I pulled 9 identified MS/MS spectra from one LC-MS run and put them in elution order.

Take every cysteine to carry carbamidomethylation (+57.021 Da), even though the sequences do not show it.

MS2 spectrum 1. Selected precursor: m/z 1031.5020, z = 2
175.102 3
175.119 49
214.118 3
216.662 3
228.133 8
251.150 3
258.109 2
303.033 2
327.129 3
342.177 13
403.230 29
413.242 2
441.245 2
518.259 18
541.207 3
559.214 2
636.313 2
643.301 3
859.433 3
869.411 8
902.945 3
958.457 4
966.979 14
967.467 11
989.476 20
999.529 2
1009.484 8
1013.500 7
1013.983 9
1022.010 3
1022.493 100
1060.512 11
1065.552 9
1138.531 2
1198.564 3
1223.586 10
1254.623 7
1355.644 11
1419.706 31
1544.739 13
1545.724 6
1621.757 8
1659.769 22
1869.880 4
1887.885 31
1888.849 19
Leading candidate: EQSMTITGGSALPRDDIDR, high
Theoretical neutral mass: 2060.9797 Da | Precursor error: +4.7 ppm | Protein match: Chaperone protein DnaK (dnaK, Q0RBC4) | Protein's organism: Frankia alni
Ions assigned: y_1+ at 175.119, b_2+ at 258.109, b_3-H2O+ at 327.129, y_3+ at 403.230, y_4+ at 518.259, b_5-H2O+ at 559.214, y_12++ at 636.313, y_16++ at 859.433, y_7-NH3+ at 869.411, y_17++ at 902.945, y_18-NH3++ at 958.457, y_18++ at 966.979, y_8+ at 999.529, parent-H2O++ at 1022.493, y_12-NH3+ at 1254.623, y_13-NH3+ at 1355.644, b_15+ at 1544.739, b_16+ at 1659.769, b_18-H2O+ at 1869.880, b_18+ at 1887.885

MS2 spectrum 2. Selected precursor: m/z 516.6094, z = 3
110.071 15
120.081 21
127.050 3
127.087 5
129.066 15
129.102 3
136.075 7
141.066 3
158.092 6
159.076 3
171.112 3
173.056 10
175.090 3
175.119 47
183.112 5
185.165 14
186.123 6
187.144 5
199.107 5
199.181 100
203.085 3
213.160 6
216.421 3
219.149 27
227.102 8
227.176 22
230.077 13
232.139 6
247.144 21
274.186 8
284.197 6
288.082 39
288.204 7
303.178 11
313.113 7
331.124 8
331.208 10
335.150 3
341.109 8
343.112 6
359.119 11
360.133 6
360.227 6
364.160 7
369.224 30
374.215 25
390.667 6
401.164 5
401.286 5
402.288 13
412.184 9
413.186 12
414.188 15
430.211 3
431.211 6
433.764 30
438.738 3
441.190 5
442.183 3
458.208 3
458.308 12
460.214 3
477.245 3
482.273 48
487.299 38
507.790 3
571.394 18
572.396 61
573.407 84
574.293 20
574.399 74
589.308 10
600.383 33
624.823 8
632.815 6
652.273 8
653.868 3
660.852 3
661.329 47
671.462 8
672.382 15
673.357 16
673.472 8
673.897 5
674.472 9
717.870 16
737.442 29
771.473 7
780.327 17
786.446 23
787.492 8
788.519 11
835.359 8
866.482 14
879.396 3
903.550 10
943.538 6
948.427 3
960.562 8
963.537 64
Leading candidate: ILGDDAPEHLLAAGR, very high
Theoretical neutral mass: 1546.8104 Da | Precursor error: -2.6 ppm | Protein match: Probable cell division protein WhiA (whiA, Q0RH03) | Protein's organism: Frankia alni
Ions assigned: H immonium at 110.071, y_1-NH3+ at 158.092, y_1+ at 175.119, a_2+ at 199.181, b_2+ at 227.176, y_2+ at 232.139, b_3+ at 284.197, GDD internal at 288.082, y_3+ at 303.178, GDDA internal at 359.119, PEH internal at 364.160, y_7++ at 369.224, y_4+ at 374.215, LGDD internal at 401.164, PEHL internal at 477.245, y_9++ at 482.273, y_5+ at 487.299, y_6+ at 600.383, y_12++ at 632.815, y_13++ at 661.329, y_14++ at 717.870, y_7+ at 737.442, y_8+ at 866.482, y_9+ at 963.537
Probably mixed in: AAGHDAEQVVDALVR (3+, m/z 517.60): y_2+ at 274.186, y_4+ at 458.308, b_7+ at 652.273, y_7+ at 771.473, b_8+ at 780.327, b_9+ at 879.396

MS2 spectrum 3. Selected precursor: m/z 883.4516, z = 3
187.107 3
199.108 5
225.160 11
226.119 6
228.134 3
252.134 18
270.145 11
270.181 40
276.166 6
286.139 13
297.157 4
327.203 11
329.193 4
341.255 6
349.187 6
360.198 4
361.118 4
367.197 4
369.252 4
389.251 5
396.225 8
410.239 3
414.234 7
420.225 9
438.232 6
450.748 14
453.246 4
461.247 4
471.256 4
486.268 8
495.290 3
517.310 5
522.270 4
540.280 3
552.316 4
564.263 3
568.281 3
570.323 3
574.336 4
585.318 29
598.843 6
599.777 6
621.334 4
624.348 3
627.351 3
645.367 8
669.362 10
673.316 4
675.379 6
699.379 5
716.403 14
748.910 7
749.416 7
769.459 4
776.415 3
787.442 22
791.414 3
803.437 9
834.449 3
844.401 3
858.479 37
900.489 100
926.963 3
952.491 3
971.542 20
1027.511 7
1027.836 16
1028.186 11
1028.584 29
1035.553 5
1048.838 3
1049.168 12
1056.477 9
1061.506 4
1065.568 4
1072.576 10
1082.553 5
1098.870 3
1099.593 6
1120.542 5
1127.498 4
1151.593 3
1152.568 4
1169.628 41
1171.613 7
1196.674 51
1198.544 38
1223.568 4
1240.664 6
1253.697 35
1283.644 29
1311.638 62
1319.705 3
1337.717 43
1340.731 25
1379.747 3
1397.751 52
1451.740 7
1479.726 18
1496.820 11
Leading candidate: MDNLVDRPDAAIPAPTAPGATLTGAGR, very high
Theoretical neutral mass: 2647.3388 Da | Precursor error: -2.2 ppm | Protein match: Chorismate mutase domain-containing protein (FRAAL6068, Q0RCY2) | Protein's organism: Frankia alni
Ions assigned: APG internal at 226.119, APT-H2O internal at 252.134, APT internal at 270.145, APGA internal at 297.157, NLV internal at 327.203, y_4+ at 360.198, b_3+ at 361.118, PAPT internal at 367.197, PAPTA internal at 438.232, y_10++ at 450.748, y_5+ at 461.247, y_11++ at 486.268, b_10++ at 564.263, y_6+ at 574.336, y_13++ at 585.318, b_11++ at 599.777, y_15++ at 669.362, y_7+ at 675.379, y_9+ at 803.437, b_7+ at 844.401, y_10+ at 900.489, b_9+ at 1056.477, y_12+ at 1072.576, y_13+ at 1169.628, b_11+ at 1198.544, y_14+ at 1240.664, a_12+ at 1283.644, b_12+ at 1311.638, y_15-H2O+ at 1319.705, y_15+ at 1337.717, a_14+ at 1451.740, b_14+ at 1479.726

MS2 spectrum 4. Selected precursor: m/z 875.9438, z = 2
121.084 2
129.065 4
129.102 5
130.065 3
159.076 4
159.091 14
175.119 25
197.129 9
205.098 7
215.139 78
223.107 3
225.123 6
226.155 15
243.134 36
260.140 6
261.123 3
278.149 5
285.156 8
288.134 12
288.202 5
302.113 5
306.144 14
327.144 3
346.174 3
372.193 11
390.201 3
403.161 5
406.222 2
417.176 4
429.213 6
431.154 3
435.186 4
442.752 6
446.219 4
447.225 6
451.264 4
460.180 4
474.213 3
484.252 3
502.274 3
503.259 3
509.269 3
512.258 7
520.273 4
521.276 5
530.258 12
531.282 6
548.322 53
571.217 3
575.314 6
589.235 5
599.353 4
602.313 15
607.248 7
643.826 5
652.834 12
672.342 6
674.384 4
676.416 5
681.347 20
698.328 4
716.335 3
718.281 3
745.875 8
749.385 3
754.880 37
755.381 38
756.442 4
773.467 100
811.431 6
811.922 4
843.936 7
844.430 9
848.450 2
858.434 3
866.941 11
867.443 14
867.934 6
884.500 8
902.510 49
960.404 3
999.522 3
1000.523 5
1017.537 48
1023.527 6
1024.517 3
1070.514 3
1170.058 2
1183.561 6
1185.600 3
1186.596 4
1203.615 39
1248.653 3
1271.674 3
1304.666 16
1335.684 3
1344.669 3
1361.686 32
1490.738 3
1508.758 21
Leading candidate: EIFGTWDEPKPYIR, very high
Theoretical neutral mass: 1749.8726 Da | Precursor error: +0.2 ppm | Protein match: Anti-oxydant protein, AhpC/TSA family (FRAAL0302, Q0RTW8) | Protein's organism: Frankia alni
Ions assigned: GT internal at 159.076, W immonium at 159.091, y_1+ at 175.119, FG internal at 205.098, a_2+ at 215.139, b_2-H2O+ at 225.123, PK internal at 226.155, b_2+ at 243.134, TW-CO internal at 260.140, PY internal at 261.123, TW internal at 288.134, y_2+ at 288.202, WD internal at 302.113, FGT internal at 306.144, b_3-H2O+ at 372.193, b_3+ at 390.201, TWD internal at 403.161, b_4-H2O+ at 429.213, WDE internal at 431.154, y_7-H2O++ at 442.752, b_4+ at 447.225, y_3+ at 451.264, GTWD internal at 460.180, y_8++ at 509.269, b_5-H2O+ at 530.258, y_4+ at 548.322, PKPYI internal at 599.353, y_9++ at 602.313, y_10-H2O++ at 643.826, y_10++ at 652.834, y_11-H2O++ at 672.342, y_5+ at 676.416, y_11++ at 681.347, b_6-H2O+ at 716.335, y_12-H2O++ at 745.875, y_12++ at 754.880, y_12++ 13C at 755.381, y_6-NH3+ at 756.442, y_6+ at 773.467, y_13++ at 811.431, parent-H2O++ at 866.941, parent-H2O++ 13C at 867.443, y_7-H2O+ at 884.500, y_7+ at 902.510, b_8-H2O+ at 960.404, y_8-H2O+ at 999.522, y_8+ at 1017.537, y_9-H2O+ at 1185.600, y_9-NH3+ at 1186.596, y_9+ at 1203.615, y_10+ at 1304.666, y_11-NH3+ at 1344.669, y_11+ at 1361.686, y_12-H2O+ at 1490.738, y_12+ at 1508.758

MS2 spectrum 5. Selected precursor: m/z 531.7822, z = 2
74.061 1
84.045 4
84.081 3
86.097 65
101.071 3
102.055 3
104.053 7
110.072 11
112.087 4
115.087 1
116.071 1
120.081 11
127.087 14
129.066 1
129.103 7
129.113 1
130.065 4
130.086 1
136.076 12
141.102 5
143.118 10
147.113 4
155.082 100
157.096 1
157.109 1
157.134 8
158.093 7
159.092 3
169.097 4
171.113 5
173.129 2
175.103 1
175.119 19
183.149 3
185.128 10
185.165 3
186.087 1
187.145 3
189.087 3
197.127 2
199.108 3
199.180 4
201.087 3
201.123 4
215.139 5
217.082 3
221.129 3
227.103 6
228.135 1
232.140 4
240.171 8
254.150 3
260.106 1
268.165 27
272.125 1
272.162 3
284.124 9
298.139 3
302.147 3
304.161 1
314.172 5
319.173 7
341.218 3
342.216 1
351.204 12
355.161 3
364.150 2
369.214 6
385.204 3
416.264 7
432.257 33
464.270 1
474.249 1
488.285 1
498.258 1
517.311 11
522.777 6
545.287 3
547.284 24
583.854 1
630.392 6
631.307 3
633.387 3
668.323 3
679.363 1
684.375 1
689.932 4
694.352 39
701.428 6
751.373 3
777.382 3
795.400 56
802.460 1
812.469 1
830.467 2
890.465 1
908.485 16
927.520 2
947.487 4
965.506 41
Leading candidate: PGLTFDLSGR, very high
Theoretical neutral mass: 1061.5506 Da | Precursor error: -0.7 ppm | Protein match: Short chain dehydrogenase (FRAAL3084, Q0RL77) | Protein's organism: Frankia alni
Ions assigned: T immonium at 74.061, L/I immonium at 86.097, R-NH3 immonium at 112.087, F immonium at 120.081, a_2+ at 127.087, R immonium at 129.113, GL-CO internal at 143.118, b_2+ at 155.082, y_1-H2O+ at 157.109, y_1-NH3+ at 158.093, GL internal at 171.113, LS-CO internal at 173.129, y_1+ at 175.119, LT-CO internal at 187.145, LT-H2O internal at 197.127, LS internal at 201.123, LT internal at 215.139, y_2+ at 232.140, a_3+ at 240.171, GLT-H2O internal at 254.150, b_3+ at 268.165, GLT internal at 272.162, y_3-NH3+ at 302.147, y_3+ at 319.173, a_4+ at 341.218, b_4-H2O+ at 351.204, TFD internal at 364.150, b_4+ at 369.214, y_4+ at 432.257, y_9-H2O++ at 474.249, parent-H2O++ at 522.777, y_5+ at 547.284, b_6+ at 631.307, y_6+ at 694.352, y_7+ at 795.400, y_8+ at 908.485, y_9-H2O+ at 947.487, y_9+ at 965.506
Probably mixed in: LAEAPADPEALTGLAR (3+, m/z 532.29): b_2+ at 185.128, b_3+ at 314.172, y_4+ at 416.264, y_5+ at 517.311, y_6+ at 630.392, b_7+ at 668.323, y_7+ at 701.428, y_9+ at 927.520

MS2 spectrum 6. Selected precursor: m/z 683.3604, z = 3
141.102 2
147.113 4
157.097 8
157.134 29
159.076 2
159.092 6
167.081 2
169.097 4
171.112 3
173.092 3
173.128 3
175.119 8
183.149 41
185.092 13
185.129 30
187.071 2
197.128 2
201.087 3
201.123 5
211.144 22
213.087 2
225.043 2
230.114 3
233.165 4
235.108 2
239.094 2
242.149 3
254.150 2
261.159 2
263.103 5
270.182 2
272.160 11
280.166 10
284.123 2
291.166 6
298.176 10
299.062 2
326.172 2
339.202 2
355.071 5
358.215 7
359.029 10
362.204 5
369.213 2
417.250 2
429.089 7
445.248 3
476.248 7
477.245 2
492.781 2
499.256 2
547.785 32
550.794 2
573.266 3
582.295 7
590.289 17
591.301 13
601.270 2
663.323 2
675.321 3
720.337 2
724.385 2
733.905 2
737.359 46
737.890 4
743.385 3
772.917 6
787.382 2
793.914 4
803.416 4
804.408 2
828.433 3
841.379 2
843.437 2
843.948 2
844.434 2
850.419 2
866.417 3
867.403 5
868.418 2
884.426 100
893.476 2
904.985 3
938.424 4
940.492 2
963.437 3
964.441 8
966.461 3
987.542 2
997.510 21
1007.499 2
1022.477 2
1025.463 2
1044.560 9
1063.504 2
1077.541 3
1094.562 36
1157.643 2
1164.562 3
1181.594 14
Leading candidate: FDLQAGGTTIGAIKAENWR, high
Theoretical neutral mass: 2047.0487 Da | Precursor error: +5.2 ppm | Protein match: DUF2510 domain-containing protein (FRAAL4219, Q0RI11) | Protein's organism: Frankia alni
Ions assigned: W immonium at 159.092, y_1+ at 175.119, a_2+ at 235.108, b_2+ at 263.103, y_5+ at 675.321, y_15++ at 772.917, y_6+ at 803.416, y_16-NH3++ at 828.433, b_17++ at 844.434, y_17++ at 893.476, y_8+ at 987.542, y_9+ at 1044.560, y_10+ at 1157.643
Probably mixed in: ALSPIFFNNAGSK (2+, m/z 683.36): y_1+ at 147.113, b_2+ at 185.129, b_3+ at 272.160, y_3+ at 291.166, y_4+ at 362.204, b_4+ at 369.213, y_5+ at 476.248, y_6+ at 590.289, y_7+ at 737.359, y_8+ at 884.426, y_9+ at 997.510, y_10+ at 1094.562, y_11+ at 1181.594

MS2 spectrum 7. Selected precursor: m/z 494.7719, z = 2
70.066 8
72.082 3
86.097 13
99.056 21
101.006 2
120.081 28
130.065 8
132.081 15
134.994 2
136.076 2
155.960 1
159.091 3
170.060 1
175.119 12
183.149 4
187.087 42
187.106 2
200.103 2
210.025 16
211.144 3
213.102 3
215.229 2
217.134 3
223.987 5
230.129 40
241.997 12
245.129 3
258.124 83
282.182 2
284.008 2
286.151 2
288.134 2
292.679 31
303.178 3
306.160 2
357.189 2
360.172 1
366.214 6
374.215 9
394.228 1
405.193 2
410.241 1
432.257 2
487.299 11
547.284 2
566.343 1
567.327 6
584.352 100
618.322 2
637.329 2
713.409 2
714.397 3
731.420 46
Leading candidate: AWFPLAQR, very high
Theoretical neutral mass: 987.5290 Da | Precursor error: +0.2 ppm | Protein match: Phosphopantetheinyl transferase PptA (FRAAL2312, Q0RNC8) | Protein's organism: Frankia alni
Ions assigned: P immonium at 70.066, L/I immonium at 86.097, F immonium at 120.081, W immonium at 159.091, y_1+ at 175.119, PL-CO internal at 183.149, AQ internal at 200.103, PL internal at 211.144, FP-CO internal at 217.134, a_2+ at 230.129, FP internal at 245.129, b_2+ at 258.124, PLA internal at 282.182, y_2-NH3+ at 286.151, y_5++ at 292.679, y_2+ at 303.178, y_3-NH3+ at 357.189, y_6++ at 366.214, y_3+ at 374.215, b_3+ at 405.193, PLAQ internal at 410.241, y_4+ at 487.299, y_5-NH3+ at 567.327, y_5+ at 584.352, y_6-NH3+ at 714.397, y_6+ at 731.420

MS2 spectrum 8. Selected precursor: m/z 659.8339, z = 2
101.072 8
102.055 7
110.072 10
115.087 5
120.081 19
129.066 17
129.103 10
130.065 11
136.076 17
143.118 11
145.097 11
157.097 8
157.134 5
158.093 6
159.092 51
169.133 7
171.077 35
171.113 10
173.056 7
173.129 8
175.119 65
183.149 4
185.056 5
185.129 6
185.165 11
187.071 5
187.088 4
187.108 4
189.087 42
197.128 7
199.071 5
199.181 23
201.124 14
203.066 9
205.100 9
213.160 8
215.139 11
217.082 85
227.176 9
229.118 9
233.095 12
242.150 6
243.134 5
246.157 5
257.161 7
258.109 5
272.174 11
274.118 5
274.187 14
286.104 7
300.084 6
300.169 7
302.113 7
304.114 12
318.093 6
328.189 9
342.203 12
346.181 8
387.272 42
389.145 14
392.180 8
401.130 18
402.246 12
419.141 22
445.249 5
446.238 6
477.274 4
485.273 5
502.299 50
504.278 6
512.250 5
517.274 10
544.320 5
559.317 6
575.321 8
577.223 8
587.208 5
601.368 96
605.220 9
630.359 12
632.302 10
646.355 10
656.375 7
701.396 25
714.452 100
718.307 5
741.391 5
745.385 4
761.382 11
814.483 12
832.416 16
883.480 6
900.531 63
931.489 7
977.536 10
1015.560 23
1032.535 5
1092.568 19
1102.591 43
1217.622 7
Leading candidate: TDSDWLVDIVR, very high
Theoretical neutral mass: 1317.6565 Da | Precursor error: -2.5 ppm | Protein match: DUF58 domain-containing protein (FRAAL2158, Q0RNS9) | Protein's organism: Frankia alni
Ions assigned: y_1-NH3+ at 158.093, W immonium at 159.092, y_1+ at 175.119, DS-H2O internal at 185.056, LV-CO internal at 185.165, a_2+ at 189.087, b_2-H2O+ at 199.071, DI-CO internal at 201.124, DS internal at 203.066, LV internal at 213.160, b_2+ at 217.082, DI internal at 229.118, y_2-NH3+ at 257.161, WL-CO internal at 272.174, DW-CO internal at 274.118, y_2+ at 274.187, b_3-H2O+ at 286.104, DSD-H2O internal at 300.084, WL internal at 300.169, DW internal at 302.113, b_3+ at 304.114, DSD internal at 318.093, LVD internal at 328.189, y_3+ at 387.272, SDW internal at 389.145, b_4-H2O+ at 401.130, b_4+ at 419.141, y_4-NH3+ at 485.273, y_4+ at 502.299, a_5+ at 577.223, b_5-H2O+ at 587.208, y_5+ at 601.368, b_5+ at 605.220, y_6+ at 714.452, b_6+ at 718.307, y_7+ at 900.531, y_8+ at 1015.560, y_9+ at 1102.591, y_10+ at 1217.622

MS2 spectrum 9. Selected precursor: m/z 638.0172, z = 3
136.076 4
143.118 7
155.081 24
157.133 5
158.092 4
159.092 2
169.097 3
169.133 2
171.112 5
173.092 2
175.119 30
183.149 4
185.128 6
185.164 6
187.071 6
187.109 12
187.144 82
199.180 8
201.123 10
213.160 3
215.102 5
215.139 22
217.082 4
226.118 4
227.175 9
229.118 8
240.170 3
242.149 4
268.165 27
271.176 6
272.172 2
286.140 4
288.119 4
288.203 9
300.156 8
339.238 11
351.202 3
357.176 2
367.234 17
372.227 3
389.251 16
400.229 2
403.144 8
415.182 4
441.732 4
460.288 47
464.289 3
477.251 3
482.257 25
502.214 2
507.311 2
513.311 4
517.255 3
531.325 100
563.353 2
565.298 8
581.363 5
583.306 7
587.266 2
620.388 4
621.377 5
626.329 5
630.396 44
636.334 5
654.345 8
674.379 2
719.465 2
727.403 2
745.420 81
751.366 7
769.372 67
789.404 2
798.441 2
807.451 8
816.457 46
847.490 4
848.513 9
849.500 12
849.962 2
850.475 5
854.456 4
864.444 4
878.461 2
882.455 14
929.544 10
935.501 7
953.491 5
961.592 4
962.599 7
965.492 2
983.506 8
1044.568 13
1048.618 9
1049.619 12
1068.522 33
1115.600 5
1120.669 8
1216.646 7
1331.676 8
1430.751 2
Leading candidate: TLPGLVDTADLADVAATIR, very high
Theoretical neutral mass: 1911.0313 Da | Precursor error: -0.8 ppm | Protein match: L-allo-threonine aldolase, PLP-dependent (itaE, Q0RTN8) | Protein's organism: Frankia alni
Ions assigned: GL-CO internal at 143.118, PG internal at 155.081, LA-CO internal at 157.133, y_1-NH3+ at 158.092, GL internal at 171.112, TA internal at 173.092, y_1+ at 175.119, LA internal at 185.128, LV-CO internal at 185.164, AD internal at 187.071, VD-CO internal at 187.109, a_2+ at 187.144, DL-CO internal at 201.123, LV internal at 213.160, VD internal at 215.102, b_2+ at 215.139, DT internal at 217.082, DL internal at 229.118, VAA internal at 242.149, LPG internal at 268.165, y_2-NH3+ at 271.176, ADV internal at 286.140, DTA internal at 288.119, y_2+ at 288.203, ADL internal at 300.156, b_4-H2O+ at 351.202, ADVA internal at 357.176, PGLV internal at 367.234, y_3-NH3+ at 372.227, y_3+ at 389.251, DTAD internal at 403.144, DLAD internal at 415.182, y_4+ at 460.288, b_5-H2O+ at 464.289, PGLVD internal at 482.257, y_5-H2O+ at 513.311, y_5+ at 531.325, b_6-H2O+ at 563.353, b_6+ at 581.363, PGLVDT internal at 583.306, y_6+ at 630.396, y_7-H2O+ at 727.403, y_7+ at 745.420, y_8-H2O+ at 798.441, y_8+ at 816.457, b_9-H2O+ at 850.475, y_9+ at 929.544, b_10-H2O+ at 965.492, b_10+ at 983.506, y_10+ at 1044.568, y_11+ at 1115.600, y_12+ at 1216.646, y_13+ at 1331.676, y_14+ at 1430.751

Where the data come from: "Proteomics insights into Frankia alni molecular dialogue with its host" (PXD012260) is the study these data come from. The material is from Frankia alni ACN14a. Recorded for this sample: strain: ACN14a. Enzyme used for proteolysis: trypsin. Measurements were performed with Q Exactive as the instrument.